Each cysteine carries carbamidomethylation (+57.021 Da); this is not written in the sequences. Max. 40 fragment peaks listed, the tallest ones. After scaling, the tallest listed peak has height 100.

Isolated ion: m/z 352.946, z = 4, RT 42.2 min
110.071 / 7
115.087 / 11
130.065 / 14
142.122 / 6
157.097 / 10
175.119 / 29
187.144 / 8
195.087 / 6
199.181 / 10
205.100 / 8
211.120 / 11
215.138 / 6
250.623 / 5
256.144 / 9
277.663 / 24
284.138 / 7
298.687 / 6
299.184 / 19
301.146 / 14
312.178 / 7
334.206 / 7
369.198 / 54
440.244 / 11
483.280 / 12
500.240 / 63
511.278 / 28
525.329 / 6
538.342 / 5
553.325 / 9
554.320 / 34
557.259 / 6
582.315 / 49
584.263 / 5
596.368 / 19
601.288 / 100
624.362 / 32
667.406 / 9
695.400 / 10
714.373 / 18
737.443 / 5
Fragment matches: 601.288 y5, 500.240 y4, 369.198 y3, 582.315 b5, 554.320 a5, 175.119 y1, 511.278 int ARPW, 299.184 b3, 714.373 y6, 301.146 y5 2+, 440.244 int RPW, 115.087 a2, 695.400 b6, 553.325 int RPWI, 667.406 a6, 256.144 int PW-CO, 187.144 int IT-CO, 110.071 H immonium, 312.178 y2, 284.138 int PW, 215.138 int IT, 195.087 int GH, 250.623 y4 2+, 584.263 y5-NH3
Candidate sequences:
#1 AARPWIITMGHR (confident)
Theoretical neutral mass: 1407.7558 Da
Explained intensity: 74%
Backbone bonds with an ion: 8 of 11
Protein's organism: Homo sapiens

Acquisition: The sample was prepared from Homo sapiens. Digest: trypsin. Ions fragmented via HCD.